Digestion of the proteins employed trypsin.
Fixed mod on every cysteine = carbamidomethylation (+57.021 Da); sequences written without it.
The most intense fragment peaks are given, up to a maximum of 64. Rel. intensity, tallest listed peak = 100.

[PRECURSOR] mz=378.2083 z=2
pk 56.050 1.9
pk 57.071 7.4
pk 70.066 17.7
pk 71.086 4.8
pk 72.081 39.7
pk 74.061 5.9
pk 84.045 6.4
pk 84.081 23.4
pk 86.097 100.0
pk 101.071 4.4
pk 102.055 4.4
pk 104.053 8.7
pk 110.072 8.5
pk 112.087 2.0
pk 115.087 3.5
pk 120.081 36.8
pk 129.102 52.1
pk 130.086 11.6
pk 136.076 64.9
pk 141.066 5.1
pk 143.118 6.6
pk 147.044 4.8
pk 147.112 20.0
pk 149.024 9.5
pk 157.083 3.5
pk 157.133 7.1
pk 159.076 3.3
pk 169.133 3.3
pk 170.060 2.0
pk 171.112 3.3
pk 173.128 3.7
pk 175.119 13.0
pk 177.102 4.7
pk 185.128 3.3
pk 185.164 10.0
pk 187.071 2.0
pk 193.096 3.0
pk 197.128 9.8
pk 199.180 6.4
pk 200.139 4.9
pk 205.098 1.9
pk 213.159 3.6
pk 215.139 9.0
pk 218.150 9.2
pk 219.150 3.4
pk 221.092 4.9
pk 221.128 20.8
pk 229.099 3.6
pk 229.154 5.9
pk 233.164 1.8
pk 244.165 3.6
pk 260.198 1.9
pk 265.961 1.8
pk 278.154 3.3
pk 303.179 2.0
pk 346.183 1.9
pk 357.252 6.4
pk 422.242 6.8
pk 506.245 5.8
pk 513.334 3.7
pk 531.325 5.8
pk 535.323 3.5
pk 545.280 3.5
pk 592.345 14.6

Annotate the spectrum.
immonium K-NH3: 84.081
immonium L/I: 86.097
immonium F: 120.081
y1-H2O: 129.102
y1-NH3: 130.086
immonium Y: 136.076
internal GI-CO: 143.118
y1: 147.112
internal GI: 171.112
internal GF-CO: 177.102
a2: 193.096
y2-H2O: 200.139
internal GF: 205.098
y2: 218.150
b2: 221.092
y4: 422.242
y5: 535.323
y6: 592.345

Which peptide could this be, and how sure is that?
{"YGIGFAK": "95%"}

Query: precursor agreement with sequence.
The theoretical m/z is 378.2080, which gives an error of +0.9 ppm.

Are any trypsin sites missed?
Zero missed sites.

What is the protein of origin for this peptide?
Protein Wnt-7a (WNT7A, O00755, Homo sapiens), residues 158 to 164.

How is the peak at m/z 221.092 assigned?
The ion b2 accounts for m/z 221.092: the first 2 residues (YG), charge 1+.